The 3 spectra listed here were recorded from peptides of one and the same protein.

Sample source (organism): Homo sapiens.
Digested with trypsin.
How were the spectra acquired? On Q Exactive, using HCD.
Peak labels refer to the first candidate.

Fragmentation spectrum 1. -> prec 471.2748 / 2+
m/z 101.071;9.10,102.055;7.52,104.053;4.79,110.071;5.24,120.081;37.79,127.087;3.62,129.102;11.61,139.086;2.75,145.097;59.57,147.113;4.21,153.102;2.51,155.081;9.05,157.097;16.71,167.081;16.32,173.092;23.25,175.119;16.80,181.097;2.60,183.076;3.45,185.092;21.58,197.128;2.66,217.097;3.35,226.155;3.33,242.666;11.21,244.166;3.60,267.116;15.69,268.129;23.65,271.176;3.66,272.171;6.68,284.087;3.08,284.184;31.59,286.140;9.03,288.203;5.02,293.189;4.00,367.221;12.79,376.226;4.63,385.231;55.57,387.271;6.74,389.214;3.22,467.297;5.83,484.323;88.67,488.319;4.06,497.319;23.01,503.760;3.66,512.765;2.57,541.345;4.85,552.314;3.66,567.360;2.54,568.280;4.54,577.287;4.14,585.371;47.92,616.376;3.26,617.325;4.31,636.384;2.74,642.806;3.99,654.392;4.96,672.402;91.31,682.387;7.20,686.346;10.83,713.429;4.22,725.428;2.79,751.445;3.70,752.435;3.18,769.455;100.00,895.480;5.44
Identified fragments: 145.097 [a2], 155.081 [b2-18], 157.097 [internal PS-28], 167.081 [internal PS-18], 173.092 [b2], 175.119 [y1], 185.092 [internal PS], 197.128 [internal PV], 242.666 [y4^2], 268.129 [internal PST-18], 271.176 [y2-17], 284.184 [y5-18^2], 286.140 [internal PST], 288.203 [y2], 293.189 [y5^2], 376.226 [y7-18^2], 385.231 [y7^2], 387.271 [y3], 467.297 [y4-17], 484.323 [y4], 567.360 [y5-18], 585.371 [y5], 654.392 [y6-18], 672.402 [y6], 751.445 [y7-18], 752.435 [y7-17], 769.455 [y7]
Candidates, best first:
1. TAPSTPVIR (confidence 99%)

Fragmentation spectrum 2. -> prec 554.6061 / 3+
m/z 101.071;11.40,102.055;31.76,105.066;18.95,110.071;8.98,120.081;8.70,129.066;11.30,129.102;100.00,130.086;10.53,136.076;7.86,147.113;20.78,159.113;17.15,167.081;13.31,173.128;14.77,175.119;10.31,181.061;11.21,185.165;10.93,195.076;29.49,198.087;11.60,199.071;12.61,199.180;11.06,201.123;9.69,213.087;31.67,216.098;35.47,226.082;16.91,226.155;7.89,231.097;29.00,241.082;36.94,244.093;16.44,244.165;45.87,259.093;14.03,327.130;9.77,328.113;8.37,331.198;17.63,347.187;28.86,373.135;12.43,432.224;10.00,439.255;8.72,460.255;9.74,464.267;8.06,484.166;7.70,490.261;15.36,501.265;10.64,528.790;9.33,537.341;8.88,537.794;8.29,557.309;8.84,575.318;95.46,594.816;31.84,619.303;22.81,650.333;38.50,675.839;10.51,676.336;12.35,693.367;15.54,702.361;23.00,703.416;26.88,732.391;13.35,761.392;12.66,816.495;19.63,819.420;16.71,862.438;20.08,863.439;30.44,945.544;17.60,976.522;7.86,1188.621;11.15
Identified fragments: 101.071 [imm Q], 102.055 [a1], 120.081 [imm F], 129.102 [y1-18], 130.086 [y1-17], 147.113 [y1], 198.087 [internal SQ-18], 216.098 [internal SQ], 226.082 [internal NE-18], 226.155 [y2-18], 231.097 [a2], 241.082 [b2-18], 244.093 [internal NE], 244.165 [y2], 259.093 [b2], 328.113 [b3-18], 331.198 [y3], 373.135 [internal NEE], 460.255 [y4-18], 464.267 [y8-18^2], 528.790 [y9-18^2], 537.794 [y9^2], 557.309 [y5-18], 575.318 [y5], 594.816 [y10^2], 650.333 [y11-17^2], 702.361 [y12^2], 703.416 [y6], 816.495 [y7], 945.544 [y8], 1188.621 [y10]
Candidates, best first:
1. EESQNEEIKPFSPK (confidence 99%)

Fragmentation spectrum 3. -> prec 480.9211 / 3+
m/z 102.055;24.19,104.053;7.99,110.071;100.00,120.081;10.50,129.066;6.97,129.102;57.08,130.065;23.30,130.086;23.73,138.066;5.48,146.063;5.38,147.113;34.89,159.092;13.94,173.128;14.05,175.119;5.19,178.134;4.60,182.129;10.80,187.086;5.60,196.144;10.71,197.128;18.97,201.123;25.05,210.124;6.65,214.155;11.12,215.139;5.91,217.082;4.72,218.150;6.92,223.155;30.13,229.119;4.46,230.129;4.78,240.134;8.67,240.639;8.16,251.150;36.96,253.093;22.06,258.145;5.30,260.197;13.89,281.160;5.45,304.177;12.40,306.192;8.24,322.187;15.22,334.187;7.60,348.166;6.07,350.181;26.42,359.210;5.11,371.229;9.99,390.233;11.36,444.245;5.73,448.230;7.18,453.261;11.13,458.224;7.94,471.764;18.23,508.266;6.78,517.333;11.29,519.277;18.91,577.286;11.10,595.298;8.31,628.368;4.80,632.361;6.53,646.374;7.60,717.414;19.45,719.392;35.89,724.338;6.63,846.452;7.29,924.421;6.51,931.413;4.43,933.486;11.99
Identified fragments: 102.055 [imm E], 110.071 [imm H], 129.102 [y1-18], 130.086 [y1-17], 147.113 [y1], 159.092 [imm W], 217.082 [internal SE], 223.155 [a2], 240.134 [internal EK-18], 251.150 [b2], 258.145 [internal EK], 260.197 [y2], 304.177 [b3-18], 322.187 [b3], 359.210 [y6^2], 371.229 [y3-18], 458.224 [internal EAEK], 508.266 [b4], 517.333 [y4], 577.286 [b5-18], 595.298 [b5], 628.368 [y5-18], 646.374 [y5], 717.414 [y6], 724.338 [b6], 846.452 [y7], 924.421 [b8], 933.486 [y8]
Candidates, best first:
1. HLAWSEAEKEIK (confidence 99%)

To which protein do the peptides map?
Cardiomyopathy-associated protein 5 (CMYA5, Q8N3K9).